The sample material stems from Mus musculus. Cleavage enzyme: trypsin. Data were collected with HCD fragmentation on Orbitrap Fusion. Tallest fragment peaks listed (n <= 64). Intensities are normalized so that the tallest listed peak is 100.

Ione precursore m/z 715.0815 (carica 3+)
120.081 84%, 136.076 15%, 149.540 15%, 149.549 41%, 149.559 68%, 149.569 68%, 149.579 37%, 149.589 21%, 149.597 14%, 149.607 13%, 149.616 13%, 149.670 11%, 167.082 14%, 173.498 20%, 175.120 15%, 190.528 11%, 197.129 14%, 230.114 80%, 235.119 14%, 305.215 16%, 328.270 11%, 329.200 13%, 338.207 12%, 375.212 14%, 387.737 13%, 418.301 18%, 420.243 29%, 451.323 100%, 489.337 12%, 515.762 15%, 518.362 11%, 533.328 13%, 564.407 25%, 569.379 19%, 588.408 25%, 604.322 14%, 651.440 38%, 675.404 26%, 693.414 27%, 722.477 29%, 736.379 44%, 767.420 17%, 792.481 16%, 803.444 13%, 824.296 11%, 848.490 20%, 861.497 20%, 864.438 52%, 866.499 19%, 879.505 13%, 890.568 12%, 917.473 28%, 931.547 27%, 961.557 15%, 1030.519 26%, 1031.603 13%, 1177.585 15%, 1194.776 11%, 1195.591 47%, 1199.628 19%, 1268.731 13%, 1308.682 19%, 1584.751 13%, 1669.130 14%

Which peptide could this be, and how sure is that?
[+42.0106]-AFPHLQQPSFLLASLK[+304.2071], probability 99%

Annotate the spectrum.
Imm-F: 120.08
intact tag: 305.22
y1: 451.32
b9-H2O++: 515.76
y2: 564.41
internal-PHLQQ: 604.32
y3: 651.44
y4: 722.48
b6: 736.38
b7: 864.44
b9-H2O: 1030.52
b10-H2O: 1177.59
b10: 1195.59
b11: 1308.68

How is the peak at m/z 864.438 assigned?
What appears at m/z 864.438 is b7, namely the first 7 residues (AFPHLQQ), charge 1+.

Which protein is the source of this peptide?
Sphingomyelin phosphodiesterase 4 (Smpd4, Q6ZPR5), residues 2 to 17.